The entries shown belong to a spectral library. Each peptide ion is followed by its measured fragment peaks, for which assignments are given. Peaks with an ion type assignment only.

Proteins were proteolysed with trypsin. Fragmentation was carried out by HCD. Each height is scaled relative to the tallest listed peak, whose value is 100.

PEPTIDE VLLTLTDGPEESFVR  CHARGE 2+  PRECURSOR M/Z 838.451
> 120.081 54 imm. F
> 127.087 29 int(GP-CO)
> 155.081 12 int(GP)
> 158.092 14 y1-NH3
> 175.119 62 y1
> 185.165 100 a2
> 187.144 38 int(LT-CO)
> 197.128 29 int(LT-H2O)
> 199.108 7 int(PE-CO)
> 199.181 10 int(LL-CO)
> 207.113 6 int(SF-CO)
> 213.160 91 b2
> 215.139 40 int(LT)
> 217.081 6 int(TD)
> 227.102 18 int(PE)
> 227.175 11 int(LL)
> 235.108 7 int(SF)
> 257.162 9 y2-NH3
> 259.092 5 int(EE)
> 284.124 13 int(GPE)
> 310.212 26 int(LLT-H2O)
> 326.243 5 b3
> 328.222 9 int(LLT)
> 356.146 12 int(PEE)
> 409.282 6 b4-H2O
> 508.289 21 y4
> 637.330 15 y5
> 863.424 13 y7
> 903.420 8 y8-NH3
> 920.446 79 y8
> 1035.479 12 y9
> 1136.523 19 y10
> 1249.609 10 y11
Assignment confidence: confident

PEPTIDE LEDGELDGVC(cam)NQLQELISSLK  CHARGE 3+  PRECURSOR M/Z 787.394
> 215.138 100 a2
> 243.133 70 b2
> 260.196 56 y2
> 272.123 24 int(DGV)
> 286.139 21 int(LDG)
> 300.155 22 int(GEL)
> 302.096 47 int(EDG)
> 347.228 19 y3
> 358.161 26 b3
> 371.191 39 int(LQE)
> 403.138 37 int(C(cam)NQ)
> 415.182 17 b4
> 434.260 85 y4
> 547.345 31 y5
> 660.431 20 y6
> 789.479 28 y7
> 900.512 29 y8-NH3
> 917.536 38 y8
> 1030.613 21 y9
Assignment confidence: confident